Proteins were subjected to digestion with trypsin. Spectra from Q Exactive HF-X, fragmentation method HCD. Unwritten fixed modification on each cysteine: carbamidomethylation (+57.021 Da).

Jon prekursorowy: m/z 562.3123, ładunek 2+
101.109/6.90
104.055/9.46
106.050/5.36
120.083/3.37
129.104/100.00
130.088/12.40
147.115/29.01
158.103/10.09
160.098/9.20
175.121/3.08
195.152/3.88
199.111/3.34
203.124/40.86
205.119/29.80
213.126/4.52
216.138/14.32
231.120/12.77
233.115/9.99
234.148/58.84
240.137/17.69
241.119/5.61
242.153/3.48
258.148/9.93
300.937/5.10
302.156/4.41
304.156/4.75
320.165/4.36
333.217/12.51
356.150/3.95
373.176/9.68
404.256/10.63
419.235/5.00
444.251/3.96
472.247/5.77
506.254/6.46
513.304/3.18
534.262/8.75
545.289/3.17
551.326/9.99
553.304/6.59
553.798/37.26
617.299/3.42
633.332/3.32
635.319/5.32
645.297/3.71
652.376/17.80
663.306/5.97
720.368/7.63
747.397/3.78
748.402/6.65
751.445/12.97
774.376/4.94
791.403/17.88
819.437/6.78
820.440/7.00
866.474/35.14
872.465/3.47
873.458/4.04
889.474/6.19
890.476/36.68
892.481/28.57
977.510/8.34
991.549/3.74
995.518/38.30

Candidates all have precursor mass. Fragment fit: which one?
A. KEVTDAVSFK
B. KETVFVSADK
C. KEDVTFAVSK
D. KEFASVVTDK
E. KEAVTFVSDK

Answer: C

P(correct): 99%
Peak assignments: a1 at 101.11, immonium F at 120.08, y1-H2O at 129.10, y1-NH3 at 130.09, y1 at 147.12, y2-H2O at 216.14, y2 at 234.15, b2-H2O at 240.14, b2-NH3 at 241.12, b2 at 258.15, internal TFA-H2O at 302.16, internal TFA at 320.17, y3 at 333.22, b3-NH3 at 356.15, b3 at 373.18, y4 at 404.26, internal VTFA at 419.24, a4 at 444.25, b4 at 472.25, y5 at 551.33, precursor-H2O++ at 553.30, precursor-NH3++ at 553.80, y6 at 652.38, b6 at 720.37, y7 at 751.45, b7-NH3 at 774.38, b7 at 791.40, y8 at 866.47, b8-H2O at 872.47, b8 at 890.48, b9 at 977.51, y9 at 995.52